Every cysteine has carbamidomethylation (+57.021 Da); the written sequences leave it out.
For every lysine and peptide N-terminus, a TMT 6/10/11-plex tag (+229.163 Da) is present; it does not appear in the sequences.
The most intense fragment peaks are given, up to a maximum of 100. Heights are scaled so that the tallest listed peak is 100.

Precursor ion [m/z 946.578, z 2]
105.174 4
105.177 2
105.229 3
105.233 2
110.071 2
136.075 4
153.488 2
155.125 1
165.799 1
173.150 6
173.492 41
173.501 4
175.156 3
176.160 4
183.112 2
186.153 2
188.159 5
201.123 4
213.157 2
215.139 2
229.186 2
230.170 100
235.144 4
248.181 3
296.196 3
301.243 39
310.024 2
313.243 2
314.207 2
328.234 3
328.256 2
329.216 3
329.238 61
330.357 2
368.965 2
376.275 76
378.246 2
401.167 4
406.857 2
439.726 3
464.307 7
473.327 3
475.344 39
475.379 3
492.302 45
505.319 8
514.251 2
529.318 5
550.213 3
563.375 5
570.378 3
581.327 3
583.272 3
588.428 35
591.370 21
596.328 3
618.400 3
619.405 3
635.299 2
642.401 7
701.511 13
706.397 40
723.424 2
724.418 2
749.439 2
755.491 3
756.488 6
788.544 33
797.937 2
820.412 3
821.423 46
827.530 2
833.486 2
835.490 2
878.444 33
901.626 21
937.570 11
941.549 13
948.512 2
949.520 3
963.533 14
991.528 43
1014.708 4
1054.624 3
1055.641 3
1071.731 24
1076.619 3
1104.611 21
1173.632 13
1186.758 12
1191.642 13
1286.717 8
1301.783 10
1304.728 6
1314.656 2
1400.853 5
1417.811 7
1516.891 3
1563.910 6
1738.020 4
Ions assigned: 376.275 [y1 +K], 475.344 [y2 +V], 588.428 [y3 +L], 701.511 [y4 +L], 788.544 [y5 +S], 901.626 [y6 +I], 1014.708 [y7 +L], 1071.731 [y8 +G], 1186.758 [y9 +D], 1301.783 [y10 +D], 1400.853 [y11 +V], 1563.910 [y12 +Y], 329.238 [b1 +V], 492.302 [b2 +Y], 591.370 [b3 +V], 706.397 [b4 +D], 821.423 [b5 +D], 878.444 [b6 +G], 991.528 [b7 +L], 1104.611 [b8 +I], 1191.642 [b9 +S], 1304.728 [b10 +L], 1417.811 [b11 +L], 1516.891 [b12 +V], 1173.632 [b9-H2O], 1286.717 [b10-H2O], 301.243 [a1], 464.307 [a2], 563.375 [a3], 963.533 [a7], 1076.619 [a8], 937.570 [prec-H2O++], 183.112 [int(IS-H2O)], 201.123 [int(IS)], 296.196 [int(LIS-H2O)], 314.207 [int(LIS)], 401.167 [int(DDGL)], 136.075 [immonium Y], 230.170 [whole tag]
Candidates:
* VYVDDGLISLLVK (prob. 99%)
Mods: only the fixed ones | Matched intensity: 79% | Bonds covered: 12 of 12 | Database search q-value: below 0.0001 | From protein: Pyruvate kinase (PKM, A0A0B8S031) | Position in protein: 174-186 | Protein's organism: Sus scrofa | Order not fixed by the main ion series: none

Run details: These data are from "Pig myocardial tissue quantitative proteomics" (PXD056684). Taxon: Sus scrofa domesticus. Recorded for this sample: strain: Large White; material: myocardial tissue. The protease used was trypsin. Acquired on Orbitrap Fusion with HCD.